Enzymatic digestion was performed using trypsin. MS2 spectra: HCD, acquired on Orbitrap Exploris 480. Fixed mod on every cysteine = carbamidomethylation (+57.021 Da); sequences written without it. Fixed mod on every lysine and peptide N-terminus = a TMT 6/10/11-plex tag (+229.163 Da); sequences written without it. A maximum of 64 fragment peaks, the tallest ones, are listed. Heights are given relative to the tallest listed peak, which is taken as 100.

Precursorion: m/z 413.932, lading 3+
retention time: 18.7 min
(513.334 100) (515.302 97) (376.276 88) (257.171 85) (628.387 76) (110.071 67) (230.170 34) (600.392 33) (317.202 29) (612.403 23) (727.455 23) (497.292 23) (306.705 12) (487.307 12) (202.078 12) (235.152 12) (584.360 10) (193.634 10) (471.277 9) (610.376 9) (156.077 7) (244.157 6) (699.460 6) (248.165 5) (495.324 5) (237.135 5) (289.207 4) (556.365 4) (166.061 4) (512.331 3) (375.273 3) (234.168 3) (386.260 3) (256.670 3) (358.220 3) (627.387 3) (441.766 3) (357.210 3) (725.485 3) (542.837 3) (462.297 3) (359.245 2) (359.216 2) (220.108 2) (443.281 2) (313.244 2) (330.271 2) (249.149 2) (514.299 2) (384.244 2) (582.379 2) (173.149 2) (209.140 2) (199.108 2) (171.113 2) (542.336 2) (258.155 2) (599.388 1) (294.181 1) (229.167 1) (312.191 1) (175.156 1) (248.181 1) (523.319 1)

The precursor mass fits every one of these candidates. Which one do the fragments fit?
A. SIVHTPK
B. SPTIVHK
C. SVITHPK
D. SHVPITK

SPTIVHK, option B. The counts of b and y ions that match are 3 for A, 11 for B, 4 for C and 3 for D.

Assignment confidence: near certain, 98%
Peak annotations:
y2: 513.334
b3: 515.302
y1: 376.276
y2++: 257.171
b4: 628.387
imm. H: 110.071
intact tag: 230.170
a4: 600.392
b1: 317.202
y3: 612.403
b5: 727.455
b3-H2O: 497.292
y3++: 306.705
a3: 487.307
b4-H2O: 610.376
a5: 699.460
y2-H2O: 495.324
internal VH: 237.135
a1: 289.207
a2: 386.260
y4: 725.485
y6++: 462.297
y1-NH3: 359.245
internal VH-CO: 209.140
internal PT: 199.108
internal PT-CO: 171.113
internal PTI-H2O: 294.181
internal PTI: 312.191